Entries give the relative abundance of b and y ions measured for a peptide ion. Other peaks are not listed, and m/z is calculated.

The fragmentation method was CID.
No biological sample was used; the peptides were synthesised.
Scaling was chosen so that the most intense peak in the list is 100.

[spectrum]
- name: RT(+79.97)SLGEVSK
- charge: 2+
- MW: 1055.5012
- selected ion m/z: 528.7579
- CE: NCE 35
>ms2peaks
m/z: 234.145; Int: 36 y2 / m/z: 298.134; Int: 1 b5++ / m/z: 316.684; Int: 1 y6++ / m/z: 333.213; Int: 33 y3 / m/z: 338.122; Int: 43 b2 /
m/z: 362.655; Int: 2 b6++ / m/z: 412.189; Int: 3 b7++ / m/z: 425.154; Int: 2 b3 / m/z: 450.707; Int: 7 y8++ / m/z: 455.705; Int: 7 b8++ /
m/z: 462.256; Int: 20 y4 / m/z: 519.277; Int: 100 y5 / m/z: 538.238; Int: 4 b4 / m/z: 595.260; Int: 4 b5 / m/z: 632.361; Int: 7 y6 /
m/z: 719.393; Int: 42 y7 / m/z: 724.303; Int: 36 b6 / m/z: 823.371; Int: 40 b7 / m/z: 900.407; Int: 3 y8 / m/z: 910.403; Int: 10 b8

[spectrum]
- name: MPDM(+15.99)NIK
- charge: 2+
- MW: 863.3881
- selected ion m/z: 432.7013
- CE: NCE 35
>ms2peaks
m/z: 147.113; Int: 2 y1 / m/z: 229.101; Int: 4 b2 / m/z: 318.655; Int: 1 y5++ / m/z: 344.127; Int: 4 b3 / m/z: 367.181; Int: 100 y6++ /
m/z: 521.275; Int: 5 y4 / m/z: 636.302; Int: 22 y5 / m/z: 718.290; Int: 5 b6 / m/z: 733.355; Int: 94 y6

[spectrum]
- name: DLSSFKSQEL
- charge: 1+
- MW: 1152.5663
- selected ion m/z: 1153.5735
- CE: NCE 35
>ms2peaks
m/z: 476.235; Int: 2 y4 / m/z: 550.251; Int: 15 b5 / m/z: 604.330; Int: 28 y5 / m/z: 678.346; Int: 17 b6 / m/z: 751.398; Int: 21 y6 /
m/z: 765.378; Int: 37 b7 / m/z: 838.430; Int: 16 y7 / m/z: 893.436; Int: 58 b8 / m/z: 925.463; Int: 28 y8 / m/z: 1022.479; Int: 100 b9 /
m/z: 1038.547; Int: 56 y9

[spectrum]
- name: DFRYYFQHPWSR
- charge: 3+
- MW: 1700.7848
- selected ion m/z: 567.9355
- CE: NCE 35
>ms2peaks
m/z: 262.151; Int: 2 y2 / m/z: 273.145; Int: 17 y4++ / m/z: 341.675; Int: 6 y5++ / m/z: 446.703; Int: 2 b6++ / m/z: 448.230; Int: 8 y3 /
m/z: 545.283; Int: 100 y4 / m/z: 579.262; Int: 8 b8++ / m/z: 642.301; Int: 4 y9++ / m/z: 682.342; Int: 15 y5 / m/z: 745.330; Int: 6 b5 /
m/z: 892.399; Int: 6 b6 / m/z: 1020.457; Int: 25 b7 / m/z: 1157.516; Int: 4 b8

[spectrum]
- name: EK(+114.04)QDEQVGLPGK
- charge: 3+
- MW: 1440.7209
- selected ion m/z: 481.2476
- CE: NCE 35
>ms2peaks
m/z: 204.134; Int: 2 y2 / m/z: 285.684; Int: 10 y6++ / m/z: 301.187; Int: 22 y3 / m/z: 349.713; Int: 13 y7++ / m/z: 372.188; Int: 9 b2 /
m/z: 414.271; Int: 9 y4 / m/z: 436.691; Int: 27 b6++ / m/z: 471.293; Int: 100 y5 / m/z: 500.246; Int: 2 b3 / m/z: 514.736; Int: 4 b8++ /
m/z: 535.777; Int: 3 y10++ / m/z: 570.361; Int: 40 y6 / m/z: 571.278; Int: 19 b9++ / m/z: 615.273; Int: 2 b4 / m/z: 619.804; Int: 1 b10++ /
m/z: 648.315; Int: 2 b11++ / m/z: 698.420; Int: 10 y7 / m/z: 744.316; Int: 4 b5 / m/z: 872.374; Int: 5 b6

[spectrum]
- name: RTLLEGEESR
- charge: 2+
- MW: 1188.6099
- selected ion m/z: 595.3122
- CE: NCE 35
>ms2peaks
m/z: 175.119; Int: 1 y1 / m/z: 262.151; Int: 36 y2 / m/z: 371.240; Int: 2 b3 / m/z: 391.194; Int: 11 y3 / m/z: 466.738; Int: 2 y8++ /
m/z: 484.324; Int: 31 b4 / m/z: 508.256; Int: 2 b9++ / m/z: 520.236; Int: 5 y4 / m/z: 577.258; Int: 100 y5 / m/z: 613.367; Int: 18 b5 /
m/z: 670.388; Int: 3 b6 / m/z: 706.300; Int: 3 y6 / m/z: 799.431; Int: 21 b7 / m/z: 819.384; Int: 5 y7 / m/z: 928.473; Int: 55 b8 /
m/z: 932.468; Int: 4 y8 / m/z: 1015.505; Int: 8 b9 / m/z: 1033.516; Int: 15 y9

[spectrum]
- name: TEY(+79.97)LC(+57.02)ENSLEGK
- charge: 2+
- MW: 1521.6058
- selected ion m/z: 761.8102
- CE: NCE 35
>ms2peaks
m/z: 231.098; Int: 10 b2 / m/z: 333.177; Int: 15 y3 / m/z: 446.261; Int: 14 y4 / m/z: 468.708; Int: 5 y8++ / m/z: 474.127; Int: 60 b3 /
m/z: 525.250; Int: 3 y9++ / m/z: 533.293; Int: 28 y5 / m/z: 587.211; Int: 38 b4 / m/z: 646.765; Int: 16 y10++ / m/z: 647.336; Int: 46 y6 /
m/z: 711.286; Int: 6 y11++ / m/z: 747.242; Int: 17 b5 / m/z: 776.378; Int: 45 y7 / m/z: 876.284; Int: 18 b6 / m/z: 936.409; Int: 100 y8 /
m/z: 990.327; Int: 13 b7 / m/z: 1049.493; Int: 71 y9 / m/z: 1077.359; Int: 10 b8 / m/z: 1190.443; Int: 9 b9 / m/z: 1292.523; Int: 80 y10 /
m/z: 1319.486; Int: 25 b10 / m/z: 1376.508; Int: 8 b11 / m/z: 1421.565; Int: 1 y11